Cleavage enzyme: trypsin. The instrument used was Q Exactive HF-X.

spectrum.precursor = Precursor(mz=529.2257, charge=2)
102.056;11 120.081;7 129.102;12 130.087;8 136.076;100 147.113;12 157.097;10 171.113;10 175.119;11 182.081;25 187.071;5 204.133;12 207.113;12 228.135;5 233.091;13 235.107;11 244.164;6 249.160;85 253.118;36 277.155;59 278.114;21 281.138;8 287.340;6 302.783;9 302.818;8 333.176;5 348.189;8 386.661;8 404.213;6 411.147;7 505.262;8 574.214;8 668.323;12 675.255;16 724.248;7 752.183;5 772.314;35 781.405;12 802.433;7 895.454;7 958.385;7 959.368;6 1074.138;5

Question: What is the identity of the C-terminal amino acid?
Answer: The residue is arginine (R).

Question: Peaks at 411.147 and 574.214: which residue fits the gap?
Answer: The peaks are 163.067 apart, matching tyrosine (Y) with residue mass 163.063.

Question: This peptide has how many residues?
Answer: Residues: 9.

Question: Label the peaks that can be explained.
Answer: imm. E at 102.06 | a2 at 129.10 | imm. Y at 136.08 | b2 at 157.10 | y1 at 175.12 | y6^2 at 386.66 | y3 at 411.15 | y4 at 574.21 | y5 at 675.26 | y6 at 772.31 | y8 at 958.39

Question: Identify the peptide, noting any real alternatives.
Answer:
1) VGEPTYSC[Methylthio]R | firm